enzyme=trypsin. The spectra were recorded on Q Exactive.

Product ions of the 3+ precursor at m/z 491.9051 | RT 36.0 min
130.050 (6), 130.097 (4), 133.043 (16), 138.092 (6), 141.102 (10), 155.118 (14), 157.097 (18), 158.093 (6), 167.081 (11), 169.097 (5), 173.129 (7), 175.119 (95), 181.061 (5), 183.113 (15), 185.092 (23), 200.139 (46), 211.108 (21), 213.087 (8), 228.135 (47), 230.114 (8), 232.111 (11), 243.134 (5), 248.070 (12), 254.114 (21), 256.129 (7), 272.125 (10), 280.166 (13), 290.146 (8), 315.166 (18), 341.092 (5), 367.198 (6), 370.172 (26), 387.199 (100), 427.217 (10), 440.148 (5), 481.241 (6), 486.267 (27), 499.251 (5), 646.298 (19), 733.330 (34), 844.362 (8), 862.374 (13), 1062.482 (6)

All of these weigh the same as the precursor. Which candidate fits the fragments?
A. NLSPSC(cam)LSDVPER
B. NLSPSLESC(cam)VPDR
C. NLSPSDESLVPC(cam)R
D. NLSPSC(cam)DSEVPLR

B fits best. Matches among the b and y ions: 5 for A, 11 for B, 5 for C and 5 for D.

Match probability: 99%
Peak annotations:
387.199: y3
175.119: y1
228.135: b2
200.139: a2
733.330: y6
486.267: y4
370.172: y3-NH3
185.092: internal SP
211.108: b2-NH3
254.114: internal SPS-H2O
646.298: y5
315.166: b3
157.097: internal SP-CO
133.043: immonium C(cam)
862.374: y7
248.070: internal SC(cam)
167.081: internal SP-H2O
272.125: internal SPS
427.217: internal PSLE
290.146: y2
844.362: y7-H2O
213.087: internal PD
158.093: y1-NH3
1062.482: y9
481.241: b5-H2O
243.134: internal LE
499.251: b5